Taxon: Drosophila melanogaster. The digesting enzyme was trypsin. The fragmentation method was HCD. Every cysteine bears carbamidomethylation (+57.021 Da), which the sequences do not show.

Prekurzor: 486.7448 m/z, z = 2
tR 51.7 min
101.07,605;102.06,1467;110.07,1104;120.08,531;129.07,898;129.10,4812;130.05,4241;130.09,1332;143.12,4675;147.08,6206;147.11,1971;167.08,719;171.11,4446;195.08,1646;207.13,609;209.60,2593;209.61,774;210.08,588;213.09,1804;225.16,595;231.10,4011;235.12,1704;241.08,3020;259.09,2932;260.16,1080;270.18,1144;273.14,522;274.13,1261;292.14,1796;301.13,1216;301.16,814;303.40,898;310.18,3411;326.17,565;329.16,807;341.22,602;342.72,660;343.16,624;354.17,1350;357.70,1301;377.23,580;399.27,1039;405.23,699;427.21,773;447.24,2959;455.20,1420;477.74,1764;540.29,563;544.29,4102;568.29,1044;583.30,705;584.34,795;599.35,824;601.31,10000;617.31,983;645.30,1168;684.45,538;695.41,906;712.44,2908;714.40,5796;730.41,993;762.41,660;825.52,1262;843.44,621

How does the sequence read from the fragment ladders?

The precursor appears at m/z 486.7448 with charge 2+; its neutral mass is 971.475 Da.

Series: y; read from: C-terminus; start: water plus a proton (19.018):
y1 147.11: +128.09 = K
y2 310.18: +163.07 = Y
y3 447.24: +137.06 = H
y4 544.29: +97.05 = P
y5 601.31: +57.02 = G
y6 714.40: +113.09 = L/I
y7 843.44: +129.04 = E
Interval from the last y ion to the full peptide (MH+): 129.04 = E

This spectrum was matched to EELGPHYK, which has a computed mass of 971.471 Da. Note that the steps do not separate L from I.

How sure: firm, 99%
Fragment assignments:
147.11: y1
310.18: y2
447.24: y3
544.29: y4
601.31: y5
301.16: y5^2+
714.40: y6
357.70: y6^2+
843.44: y7
259.09: b2
129.10: y1-18
130.09: y1-17
241.08: b2-18
354.17: b3-18
645.30: b6-18
102.06: a1
231.10: a2
477.74: parent-18^2+
143.12: int LG-28
171.11: int LG
207.13: int PH-28
235.12: int PH
273.14: int HY-28
292.14: int GPH
301.13: int HY
405.23: int LGPH
455.20: int GPHY
110.07: immonium H